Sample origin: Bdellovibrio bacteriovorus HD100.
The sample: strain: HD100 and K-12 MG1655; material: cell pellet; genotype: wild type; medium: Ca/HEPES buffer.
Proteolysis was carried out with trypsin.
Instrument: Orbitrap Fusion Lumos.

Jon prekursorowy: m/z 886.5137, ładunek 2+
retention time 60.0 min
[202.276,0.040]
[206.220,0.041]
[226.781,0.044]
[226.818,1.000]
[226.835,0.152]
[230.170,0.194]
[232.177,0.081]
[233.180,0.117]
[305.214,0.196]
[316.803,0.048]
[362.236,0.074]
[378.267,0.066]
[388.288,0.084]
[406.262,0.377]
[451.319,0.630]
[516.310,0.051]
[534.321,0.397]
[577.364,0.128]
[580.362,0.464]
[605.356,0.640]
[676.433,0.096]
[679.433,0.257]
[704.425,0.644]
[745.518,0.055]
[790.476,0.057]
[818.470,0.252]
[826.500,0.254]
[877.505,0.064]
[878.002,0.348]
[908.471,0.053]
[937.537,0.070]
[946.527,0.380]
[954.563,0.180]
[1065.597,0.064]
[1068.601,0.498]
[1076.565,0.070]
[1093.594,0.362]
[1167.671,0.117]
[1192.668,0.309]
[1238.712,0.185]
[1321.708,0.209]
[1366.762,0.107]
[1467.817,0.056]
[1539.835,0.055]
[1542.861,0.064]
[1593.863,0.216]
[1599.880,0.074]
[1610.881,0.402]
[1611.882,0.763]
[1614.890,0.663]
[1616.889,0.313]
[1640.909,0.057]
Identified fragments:
m/z 451.319: y1 +K(tmtpro)
m/z 580.362: y2 +E
m/z 679.433: y3 +V
m/z 826.500: y4 +F
m/z 954.563: y5 +Q
m/z 1068.601: y6 +N
m/z 1167.671: y7 +V
m/z 1238.712: y8 +A
m/z 1366.762: y9 +Q
m/z 406.262: b1 +(tmtpro)-T
m/z 534.321: b2 +Q
m/z 605.356: b3 +A
m/z 704.425: b4 +V
m/z 818.470: b5 +N
m/z 946.527: b6 +Q
m/z 1093.594: b7 +F
m/z 1192.668: b8 +V
m/z 1321.708: b9 +E
m/z 937.537: y5-17
m/z 516.310: b2-18
m/z 1076.565: b7-17
m/z 378.267: a1
m/z 577.364: a3
m/z 676.433: a4
m/z 790.476: a5
m/z 1065.597: a7
m/z 877.505: precursor-18^2
m/z 878.002: precursor-17^2
m/z 305.214: intact tag
Candidates, best first: {"(tmtpro)-TQAVNQFVEK(tmtpro)": "very strong"}
Mods: a TMTpro tag on the N-terminus and a TMTpro tag on K10
Mass error: +0.2 ppm
Source protein: Geranyltranstransferase (yqiD, Q6MR95)